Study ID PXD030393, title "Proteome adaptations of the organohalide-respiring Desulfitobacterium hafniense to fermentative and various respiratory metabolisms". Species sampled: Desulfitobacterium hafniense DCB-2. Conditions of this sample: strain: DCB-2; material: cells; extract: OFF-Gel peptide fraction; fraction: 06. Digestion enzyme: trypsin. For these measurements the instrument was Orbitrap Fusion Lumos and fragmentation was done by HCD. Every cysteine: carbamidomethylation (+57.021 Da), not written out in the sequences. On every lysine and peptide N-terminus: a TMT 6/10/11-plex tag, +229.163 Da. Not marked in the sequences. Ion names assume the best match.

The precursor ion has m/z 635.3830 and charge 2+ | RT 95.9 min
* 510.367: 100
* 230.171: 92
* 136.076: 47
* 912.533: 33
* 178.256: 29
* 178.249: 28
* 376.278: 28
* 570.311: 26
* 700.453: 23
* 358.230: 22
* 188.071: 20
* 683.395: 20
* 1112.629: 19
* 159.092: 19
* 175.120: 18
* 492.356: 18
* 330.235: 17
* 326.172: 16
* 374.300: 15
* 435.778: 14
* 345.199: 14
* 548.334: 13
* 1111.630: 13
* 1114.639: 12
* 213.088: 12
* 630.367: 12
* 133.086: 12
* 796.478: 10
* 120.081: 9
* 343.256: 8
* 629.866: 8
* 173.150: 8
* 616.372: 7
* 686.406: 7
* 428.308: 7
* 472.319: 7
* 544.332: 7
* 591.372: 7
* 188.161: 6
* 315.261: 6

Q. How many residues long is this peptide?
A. 8 residues.

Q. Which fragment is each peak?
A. 175.12 y1 +R; 700.45 y5; 912.53 y7 +PD; 358.23 b1 +Q; 570.31 b3 +PD; 683.40 b4 +I; 796.48 b5 +I; 330.24 a1; 326.17 internal-PDI; 159.09 immonium W; 230.17 tag ion

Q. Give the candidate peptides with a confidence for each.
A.
1. QPDIIWIR | high

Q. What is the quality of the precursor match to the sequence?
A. From the calculated m/z, 635.3795, an error of +5.5 ppm follows.

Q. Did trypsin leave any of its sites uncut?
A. No site was missed.

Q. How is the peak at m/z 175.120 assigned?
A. m/z 175.120, ion y1, the last residue (R), charge 1+.

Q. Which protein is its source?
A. UPF0102 protein Dhaf_3740 (Dhaf_3740, B8FRJ6), residues 112 to 119.